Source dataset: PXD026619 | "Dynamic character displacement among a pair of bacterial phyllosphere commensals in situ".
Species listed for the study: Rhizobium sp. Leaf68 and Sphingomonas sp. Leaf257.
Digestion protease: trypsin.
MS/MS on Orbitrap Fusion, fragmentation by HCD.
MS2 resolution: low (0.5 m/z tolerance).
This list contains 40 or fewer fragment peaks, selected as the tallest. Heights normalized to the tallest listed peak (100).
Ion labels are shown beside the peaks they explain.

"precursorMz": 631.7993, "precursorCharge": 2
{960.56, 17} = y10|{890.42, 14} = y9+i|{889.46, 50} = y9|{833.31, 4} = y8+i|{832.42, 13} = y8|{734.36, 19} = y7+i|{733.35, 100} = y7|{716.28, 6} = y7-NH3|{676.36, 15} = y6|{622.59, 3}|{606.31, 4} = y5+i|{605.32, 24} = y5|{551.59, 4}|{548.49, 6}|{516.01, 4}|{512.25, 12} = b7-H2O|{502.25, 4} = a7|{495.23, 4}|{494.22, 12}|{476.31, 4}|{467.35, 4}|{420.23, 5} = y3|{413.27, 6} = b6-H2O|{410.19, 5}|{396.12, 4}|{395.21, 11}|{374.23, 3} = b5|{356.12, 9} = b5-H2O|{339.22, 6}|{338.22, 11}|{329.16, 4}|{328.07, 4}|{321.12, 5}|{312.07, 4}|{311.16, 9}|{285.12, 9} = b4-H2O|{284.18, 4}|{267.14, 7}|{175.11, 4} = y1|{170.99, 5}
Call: GGSTAGVGAGQMNR
Posterior probability: 99%
Modifications: none; Chemical formula: C48H83N19O19S; Calculated mass: 1261.5833 Da; Mass error: +0.6 ppm; Explained intensity: 73%; Backbone bonds with an ion: 8 of 13; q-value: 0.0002; Observed mass: 1261.584 Da